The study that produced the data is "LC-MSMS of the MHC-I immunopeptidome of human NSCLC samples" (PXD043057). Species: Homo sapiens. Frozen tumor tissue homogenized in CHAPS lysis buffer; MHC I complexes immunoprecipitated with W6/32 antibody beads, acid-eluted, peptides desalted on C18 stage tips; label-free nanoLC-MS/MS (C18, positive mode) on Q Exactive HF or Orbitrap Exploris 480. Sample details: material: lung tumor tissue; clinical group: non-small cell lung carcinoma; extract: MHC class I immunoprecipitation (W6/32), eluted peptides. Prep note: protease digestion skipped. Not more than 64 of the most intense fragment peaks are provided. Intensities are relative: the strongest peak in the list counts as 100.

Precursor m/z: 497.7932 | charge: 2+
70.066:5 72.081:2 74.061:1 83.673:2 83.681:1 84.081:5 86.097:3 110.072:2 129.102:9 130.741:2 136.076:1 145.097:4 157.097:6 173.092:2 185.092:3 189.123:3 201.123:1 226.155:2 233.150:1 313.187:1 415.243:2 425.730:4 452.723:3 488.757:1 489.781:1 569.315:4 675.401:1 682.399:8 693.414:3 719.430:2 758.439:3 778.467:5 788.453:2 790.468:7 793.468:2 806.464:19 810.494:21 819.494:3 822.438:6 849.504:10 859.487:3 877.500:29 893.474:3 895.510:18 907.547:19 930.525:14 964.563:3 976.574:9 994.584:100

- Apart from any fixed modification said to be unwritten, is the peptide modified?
  None.

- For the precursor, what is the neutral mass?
  That works out to 993.572 Da: (m/z − 1.00728) × 2.

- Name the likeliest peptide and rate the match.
  SPKIRSHAV - 99%

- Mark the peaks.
  - 994.584: p+
- 877.500: b8+
- 810.494: y7+
- 806.464: b7+
- 907.547: y8+
- 849.504: a8+
- 682.399: y6+
- 157.097: a2+
- 84.081: immonium K-NH3
- 778.467: a7+
- 70.066: immonium P
- 569.315: y5+
- 859.487: b8-H2O+
- 185.092: b2+
- 86.097: immonium L/I
- 189.123: y2+
- 72.081: immonium V
- 793.468: y7-NH3+
- 788.453: b7-H2O+
- 110.072: immonium H
- 719.430: internal PKIRSH
- 313.187: b3+

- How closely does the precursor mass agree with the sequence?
  The mass error is -0.1 ppm, as the calculated m/z is 497.7933.